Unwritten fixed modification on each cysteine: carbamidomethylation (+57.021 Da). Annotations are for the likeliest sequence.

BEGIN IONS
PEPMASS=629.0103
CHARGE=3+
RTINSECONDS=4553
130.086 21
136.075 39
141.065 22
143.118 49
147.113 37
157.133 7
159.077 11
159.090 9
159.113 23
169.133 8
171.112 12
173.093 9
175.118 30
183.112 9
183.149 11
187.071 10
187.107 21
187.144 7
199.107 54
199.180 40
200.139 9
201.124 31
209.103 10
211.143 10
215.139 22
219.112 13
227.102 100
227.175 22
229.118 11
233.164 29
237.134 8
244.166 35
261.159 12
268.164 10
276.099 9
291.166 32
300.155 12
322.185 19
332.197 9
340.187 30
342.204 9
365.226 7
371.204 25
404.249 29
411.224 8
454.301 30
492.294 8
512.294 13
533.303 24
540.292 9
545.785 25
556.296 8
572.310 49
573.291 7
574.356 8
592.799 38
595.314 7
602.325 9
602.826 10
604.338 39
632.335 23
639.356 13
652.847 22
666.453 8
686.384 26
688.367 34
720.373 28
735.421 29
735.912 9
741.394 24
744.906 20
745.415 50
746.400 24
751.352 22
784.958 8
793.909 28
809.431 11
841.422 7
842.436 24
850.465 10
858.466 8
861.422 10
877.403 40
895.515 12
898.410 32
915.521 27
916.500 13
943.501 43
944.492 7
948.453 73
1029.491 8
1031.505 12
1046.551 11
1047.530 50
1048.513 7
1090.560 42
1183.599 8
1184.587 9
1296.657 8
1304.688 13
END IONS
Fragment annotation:
| m/z | ion |
|---|---|
| 175.118 | y1 |
| 533.303 | y5 |
| 604.338 | y6 |
| 741.394 | y7 |
| 371.204 | y7++ |
| 842.436 | y8 |
| 943.501 | y9 |
| 1090.560 | y10 |
| 545.785 | y10++ |
| 602.325 | y11++ |
| 1304.688 | y12 |
| 652.847 | y12++ |
| 688.367 | y13++ |
| 744.906 | y14++ |
| 809.431 | y15++ |
| 572.310 | y16+++ |
| 171.112 | b2 |
| 268.164 | b3 |
| 735.912 | y14-H2O++ |
| 632.335 | b12-H2O++ |
| 143.118 | a2 |
| 340.187 | int. PEI |
| 411.224 | int. PEIA |
| 602.826 | y11++ isotope |
Peptide candidates:
1. AVPEIATIFTTHATSIGR, probability 99%
Modifications: none | Elemental formula: C84H137N23O26 | Monoisotopic mass: 1884.0105 Da | Precursor error: -0.8 ppm | Share of listed intensity explained: 28% | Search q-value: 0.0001

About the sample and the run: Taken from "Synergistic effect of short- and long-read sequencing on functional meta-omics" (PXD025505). Digestion protease: trypsin. Measured on Q Exactive HF.